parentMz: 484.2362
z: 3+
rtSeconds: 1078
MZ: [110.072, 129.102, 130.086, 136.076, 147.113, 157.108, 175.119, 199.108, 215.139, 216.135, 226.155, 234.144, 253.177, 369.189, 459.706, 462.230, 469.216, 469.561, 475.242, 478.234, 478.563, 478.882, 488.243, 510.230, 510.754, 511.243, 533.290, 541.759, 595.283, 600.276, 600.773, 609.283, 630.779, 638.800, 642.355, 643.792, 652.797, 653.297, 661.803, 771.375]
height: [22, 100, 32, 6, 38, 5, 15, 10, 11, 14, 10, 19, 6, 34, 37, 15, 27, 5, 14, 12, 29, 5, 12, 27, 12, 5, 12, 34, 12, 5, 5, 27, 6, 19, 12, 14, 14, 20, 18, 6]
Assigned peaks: {"147.113": "y1", "234.144": "y2", "533.290": "y5", "541.759": "y9++", "369.189": "b3", "459.706": "b7++", "510.230": "b8++", "609.283": "b10++", "652.797": "b11++", "129.102": "y1-H2O", "130.086": "y1-NH3", "216.135": "y2-H2O", "475.242": "y8-H2O++", "638.800": "y11-H2O++", "600.276": "b10-H2O++", "600.773": "b10-NH3++", "643.792": "b11-H2O++", "478.234": "precursor-H2O+++", "478.563": "precursor-NH3+++", "199.108": "internal TP", "136.076": "imm(Y)", "653.297": "b11++ isotope"}
Suggested sequence: RPDDRYDTPTSK [0.90]
Modifications: none
Molecular formula: C60H95N19O23
Calculated mass: 1449.6848 Da
Explained intensity: 72%
Bond coverage: 5 of 11
Source protein: Histone-lysine N-methyltransferase SETD2 (SETD2, Q9BYW2)
Taxon: Homo sapiens
Order taken from the database: R1-D3, D4-D7, P9-T10

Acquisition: The sample is from Homo sapiens. Recorded for this sample: strain: HEK293T; medium: DMEM with 10% fetal calf serum and 2 mM glutamine; method: Q Exactive, HCD, label-free. The sample was digested using trypsin. Spectra were acquired by HCD fragmentation.